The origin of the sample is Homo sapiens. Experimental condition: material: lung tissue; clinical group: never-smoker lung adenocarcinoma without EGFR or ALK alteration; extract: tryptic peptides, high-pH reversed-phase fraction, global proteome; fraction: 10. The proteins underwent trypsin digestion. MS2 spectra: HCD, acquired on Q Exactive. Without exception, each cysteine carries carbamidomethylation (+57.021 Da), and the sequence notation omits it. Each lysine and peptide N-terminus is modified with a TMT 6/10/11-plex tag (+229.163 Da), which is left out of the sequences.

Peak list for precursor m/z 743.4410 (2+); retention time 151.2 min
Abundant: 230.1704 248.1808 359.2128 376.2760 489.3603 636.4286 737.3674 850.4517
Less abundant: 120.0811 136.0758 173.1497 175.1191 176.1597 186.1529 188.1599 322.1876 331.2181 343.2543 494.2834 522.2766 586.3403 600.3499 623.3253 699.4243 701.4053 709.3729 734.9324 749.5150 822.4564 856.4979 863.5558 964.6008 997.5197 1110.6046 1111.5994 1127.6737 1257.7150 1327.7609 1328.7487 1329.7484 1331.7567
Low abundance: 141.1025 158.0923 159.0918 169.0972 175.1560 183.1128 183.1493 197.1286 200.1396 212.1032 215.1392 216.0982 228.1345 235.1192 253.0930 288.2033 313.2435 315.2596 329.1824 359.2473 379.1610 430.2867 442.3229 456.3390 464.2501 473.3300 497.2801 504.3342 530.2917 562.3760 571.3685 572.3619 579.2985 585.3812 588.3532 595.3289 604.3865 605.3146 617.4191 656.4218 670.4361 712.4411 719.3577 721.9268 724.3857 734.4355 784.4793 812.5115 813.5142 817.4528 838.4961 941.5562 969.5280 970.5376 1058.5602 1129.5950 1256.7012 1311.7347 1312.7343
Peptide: EYTNIFLK
Match probability: 0.99
Other candidates: none found
Mods: only the fixed ones | Elemental formula: C65[13C]8H114N12[15N]2O18 | Calculated mass: 1484.8645 Da | Precursor error: +2.0 ppm | Bond coverage: 7 of 7 | Protein match: Coagulation factor IX (F9, P00740) | Location: 340-347 | Taxon: Homo sapiens | Stretches of unproven order: none
Fragment assignments:
* 376.28 = y1
* 489.36 = y2
* 636.43 = y3
* 749.52 = y4
* 863.56 = y5
* 964.60 = y6
* 1127.67 = y7
* 359.21 = b1
* 522.28 = b2
* 623.33 = b3
* 737.37 = b4
* 850.45 = b5
* 997.52 = b6
* 1110.60 = b7
* 359.25 = y1-NH3
* 605.31 = b3-H2O
* 719.36 = b4-H2O
* 331.22 = a1
* 494.28 = a2
* 595.33 = a3
* 709.37 = a4
* 822.46 = a5
* 969.53 = a6
* 734.44 = p-H2O^2
* 734.93 = p-NH3^2
* 200.14 = NI-CO internal
* 216.10 = TN internal
* 228.13 = NI internal
* 329.18 = TNI internal
* 379.16 = YTN internal
* 120.08 = imm(F)
* 136.08 = imm(Y)
* 230.17 = cleaved tag
* 1111.60 = b7 iso1